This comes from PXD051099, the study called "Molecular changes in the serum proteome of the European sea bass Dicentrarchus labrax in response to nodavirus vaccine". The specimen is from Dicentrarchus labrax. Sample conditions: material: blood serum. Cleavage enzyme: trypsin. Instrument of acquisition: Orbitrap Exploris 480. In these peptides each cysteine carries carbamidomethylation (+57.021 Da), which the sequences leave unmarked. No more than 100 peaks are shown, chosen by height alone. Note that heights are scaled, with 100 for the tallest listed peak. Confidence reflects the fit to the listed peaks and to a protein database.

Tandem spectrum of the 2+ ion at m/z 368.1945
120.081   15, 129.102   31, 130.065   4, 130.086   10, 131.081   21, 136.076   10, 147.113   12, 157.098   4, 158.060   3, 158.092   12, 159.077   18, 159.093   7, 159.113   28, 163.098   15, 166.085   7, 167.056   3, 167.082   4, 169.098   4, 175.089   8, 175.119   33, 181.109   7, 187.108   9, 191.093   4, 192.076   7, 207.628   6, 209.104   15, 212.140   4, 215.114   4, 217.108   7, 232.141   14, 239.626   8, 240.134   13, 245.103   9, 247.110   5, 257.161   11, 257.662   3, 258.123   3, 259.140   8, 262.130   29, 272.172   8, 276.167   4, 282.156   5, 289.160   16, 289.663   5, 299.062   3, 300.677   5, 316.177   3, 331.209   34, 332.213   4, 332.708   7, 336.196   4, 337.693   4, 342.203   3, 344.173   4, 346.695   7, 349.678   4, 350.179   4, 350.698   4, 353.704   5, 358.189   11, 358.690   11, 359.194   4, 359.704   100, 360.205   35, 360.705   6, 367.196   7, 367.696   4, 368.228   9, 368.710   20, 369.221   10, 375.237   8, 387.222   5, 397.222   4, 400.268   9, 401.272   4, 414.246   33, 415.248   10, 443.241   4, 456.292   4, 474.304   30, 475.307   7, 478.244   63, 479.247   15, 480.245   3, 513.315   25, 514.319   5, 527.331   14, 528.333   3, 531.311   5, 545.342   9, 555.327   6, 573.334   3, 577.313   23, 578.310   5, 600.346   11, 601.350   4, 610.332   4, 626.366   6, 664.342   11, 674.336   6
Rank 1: ASVM[Oxidation]VGR
Conf.: confident
Not ruled out: none in contention
Precursor mass error: -0.1 ppm; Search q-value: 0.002; Protein match: Apolipoprotein Ba (apoba, A0A8C4DSJ0); Residues: 1622-1628; Organism: Dicentrarchus labrax; Measured neutral mass: 734.374 Da
Peaks accounted for: 478.244: y(4), 331.209: y(3), 414.246: y(4)-CH4SO, 175.119: y(1), 513.315: y(5)-CH4SO, 577.313: y(5), 131.081: a(2), 159.077: b(2), 289.160: y(5)^2, 479.247: y(4) iso1, 232.141: y(2), 240.134: b(3)-H2O, 158.092: y(1)-NH3, 600.346: y(6)-CH4SO, 257.161: y(5)-CH4SO^2, 664.342: y(6), 415.248: y(4)-CH4SO iso1, 239.626: y(4)^2, 207.628: y(4)-CH4SO^2, 514.319: y(5)-CH4SO iso1, 289.663: y(5)^2 iso1, 336.196: precursor-CH4SO^2, 332.213: y(3) iso1, 215.114: y(2)-NH3, 601.350: y(6)-CH4SO iso1, 257.662: y(5)-CH4SO^2 iso1